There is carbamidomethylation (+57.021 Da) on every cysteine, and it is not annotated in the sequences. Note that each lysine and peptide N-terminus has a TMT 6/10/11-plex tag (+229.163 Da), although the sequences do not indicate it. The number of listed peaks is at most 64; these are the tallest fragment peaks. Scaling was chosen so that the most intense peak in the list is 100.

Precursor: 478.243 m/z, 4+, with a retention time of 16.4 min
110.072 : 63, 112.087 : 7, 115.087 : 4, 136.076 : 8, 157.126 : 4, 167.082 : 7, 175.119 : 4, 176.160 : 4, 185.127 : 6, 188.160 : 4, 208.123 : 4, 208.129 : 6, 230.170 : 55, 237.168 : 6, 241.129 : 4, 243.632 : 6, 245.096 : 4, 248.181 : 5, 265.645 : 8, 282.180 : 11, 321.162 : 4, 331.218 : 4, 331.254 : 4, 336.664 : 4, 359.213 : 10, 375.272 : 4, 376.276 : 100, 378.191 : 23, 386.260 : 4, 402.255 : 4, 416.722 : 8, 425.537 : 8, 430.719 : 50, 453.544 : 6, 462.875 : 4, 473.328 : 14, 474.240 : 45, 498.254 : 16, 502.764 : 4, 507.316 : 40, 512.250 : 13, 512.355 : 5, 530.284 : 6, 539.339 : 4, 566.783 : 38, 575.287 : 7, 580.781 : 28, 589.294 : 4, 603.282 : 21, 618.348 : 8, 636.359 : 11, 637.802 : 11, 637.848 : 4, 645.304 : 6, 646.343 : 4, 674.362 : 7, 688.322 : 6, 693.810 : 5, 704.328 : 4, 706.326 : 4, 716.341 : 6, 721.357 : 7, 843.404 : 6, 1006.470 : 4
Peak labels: imm H 110.072, imm R-NH3 112.087, imm Y 136.076, cleaved tag 230.170, a1 331.218, b1 359.213, y1 376.276, b8+++ 425.537, b5++ 430.719, b2 474.240, y2 507.316, b6++ 512.250, a3 575.287, b7++ 580.781, b3 603.282, y3-H2O 618.348, y3 636.359, b8++ 637.802, b9-NH3++ 693.810, b4 704.328, b5-NH3 843.404, b6-NH3 1006.470
Putative IDs:
#1 EDETRYHNEMK	99%
Modified residues: only the fixed ones
Explained intensity: 64%
Cleavages seen: 10 of 10
From protein: Transcription factor A, mitochondrial (TFAM, Q00059)
Taxon: Homo sapiens
Precursor neutral mass: 1908.943 Da

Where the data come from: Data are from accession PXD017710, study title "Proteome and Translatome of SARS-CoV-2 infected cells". This one is from Homo sapiens. Recorded for this sample: run type: fraction series; material: cells; fraction: 1. Cleavage enzyme: trypsin. Mass spectrometer Q Exactive HF, fragmentation HCD.